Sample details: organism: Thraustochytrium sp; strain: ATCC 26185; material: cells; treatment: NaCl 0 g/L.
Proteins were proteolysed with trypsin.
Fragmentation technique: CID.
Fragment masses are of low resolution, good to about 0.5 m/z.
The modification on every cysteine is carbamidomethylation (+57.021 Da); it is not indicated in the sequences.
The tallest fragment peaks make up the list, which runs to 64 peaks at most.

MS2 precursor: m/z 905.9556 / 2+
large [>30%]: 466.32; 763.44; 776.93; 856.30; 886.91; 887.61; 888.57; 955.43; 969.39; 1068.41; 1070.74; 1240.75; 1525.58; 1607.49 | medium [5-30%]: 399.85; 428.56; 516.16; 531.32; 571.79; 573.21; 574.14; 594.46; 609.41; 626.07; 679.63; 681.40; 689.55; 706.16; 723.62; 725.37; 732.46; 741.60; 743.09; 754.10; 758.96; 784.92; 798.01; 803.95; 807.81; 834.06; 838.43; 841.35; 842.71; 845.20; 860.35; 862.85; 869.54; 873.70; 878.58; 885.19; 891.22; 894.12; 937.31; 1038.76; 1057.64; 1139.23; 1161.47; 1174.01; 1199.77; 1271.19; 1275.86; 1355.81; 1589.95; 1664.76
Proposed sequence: LAGDVDTAVLDFQDFGK (very strong, 99%)
Elemental formula: C81H123N19O28
Calculated mass: 1809.8785 Da
Error: +10.0 ppm
Bond coverage: 9 of 16
Precursor neutral mass: 1809.897 Da
Stretches of unproven order: L1-V5, T7-A8, D11-F12, D14-F15
Fragment ions: 466.32 is y4 | 594.46 is y5 | 725.37 is b8-H2O | 856.30 is y7 | 937.31 is b10-H2O | 955.43 is b10 | 969.39 is y8 | 1068.41 is y9 | 1240.75 is y11 | 1355.81 is y12 | 1607.49 is b15 | 1664.76 is b16